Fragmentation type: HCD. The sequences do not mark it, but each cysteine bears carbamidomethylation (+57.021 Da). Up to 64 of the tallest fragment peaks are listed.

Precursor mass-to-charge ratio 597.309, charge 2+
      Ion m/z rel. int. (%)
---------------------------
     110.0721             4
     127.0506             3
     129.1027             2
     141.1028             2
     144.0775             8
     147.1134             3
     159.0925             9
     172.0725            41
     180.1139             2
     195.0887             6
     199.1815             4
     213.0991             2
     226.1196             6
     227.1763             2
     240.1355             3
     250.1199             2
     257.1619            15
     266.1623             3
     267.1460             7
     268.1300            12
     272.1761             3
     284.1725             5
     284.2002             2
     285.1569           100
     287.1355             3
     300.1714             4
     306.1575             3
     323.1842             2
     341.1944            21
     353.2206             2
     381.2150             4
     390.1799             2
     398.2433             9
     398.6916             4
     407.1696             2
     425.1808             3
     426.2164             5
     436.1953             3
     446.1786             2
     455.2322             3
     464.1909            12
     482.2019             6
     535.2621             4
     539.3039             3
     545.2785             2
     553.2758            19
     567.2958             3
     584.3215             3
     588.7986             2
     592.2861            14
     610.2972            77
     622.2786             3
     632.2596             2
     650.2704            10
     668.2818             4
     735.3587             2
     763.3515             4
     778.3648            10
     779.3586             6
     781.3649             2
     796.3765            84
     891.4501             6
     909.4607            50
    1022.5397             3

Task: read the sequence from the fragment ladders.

Precursor: m/z 597.309; charge: 2+; neutral mass: 1192.603 Da.

y series | from C-terminus | start H2O + H+ (19.018):
y1 147.1134: +128.0956 = K
y2 284.1725: +137.0591 = H
y3 341.1944: +57.0219 = G
y5 553.2758: +212.0814 = maybe D + P; order not shown
y6 610.2972: +57.0214 = G
y7 796.3765: +186.0793 = W
y8 909.4607: +113.0842 = L/I
y9 1022.5397: +113.0790 = L/I
Gap between the last y ion and the whole peptide (MH+): 171.07 = maybe G + N; order not shown

b series, N-terminal end first, starting from the mass of a proton (1.007):
b2 172.0725: +171.0652 = maybe G + N; order not shown
b3 285.1569: +113.0844 = L/I
b4 398.2433: +113.0864 = L/I
b5 584.3215: +186.0782 = W

These singly charged ions give only part of the sequence: [171.0652 Da]LLWG[212.0814 Da]GHK. Read L as L or I.

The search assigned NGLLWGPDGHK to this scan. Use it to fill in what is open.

NG accounts for the 171.0652 gap (calc. 171.064).
PD accounts for the 212.0814 gap (calc. 212.080).
Total: 1192.599 Da calculated, 1192.603 Da from the precursor.

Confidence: very strong
Matched peaks: 285.1569 (b3), 796.3765 (y7), 610.2972 (y6), 909.4607 (y8), 172.0725 (b2), 341.1944 (y3), 553.2758 (y5), 257.1619 (a3), 592.2861 (y6-H2O), 268.1300 (b3-NH3), 778.3648 (y7-H2O), 398.2433 (b4), 159.0925 (imm(W)), 144.0775 (a2), 267.1460 (b3-H2O), 891.4501 (y8-H2O), 195.0887 (int GH), 284.1725 (y2), 535.2621 (y5-H2O), 110.0721 (imm(H)), 199.1815 (int LL-CO), 300.1714 (int LW), 398.6916 (y7^2), 381.2150 (b4-NH3), 455.2322 (y8^2), 266.1623 (y2-H2O), 584.3215 (b5), 272.1761 (int LW-CO), 567.2958 (b5-NH3), 1022.5397 (y9), 147.1134 (y1), 588.7986 (p-NH3^2), 323.1842 (y3-H2O), 390.1799 (y7-NH3^2), 407.1696 (int PDGH), 227.1763 (int LL), 129.1027 (y1-H2O), 284.2002 (int GLL)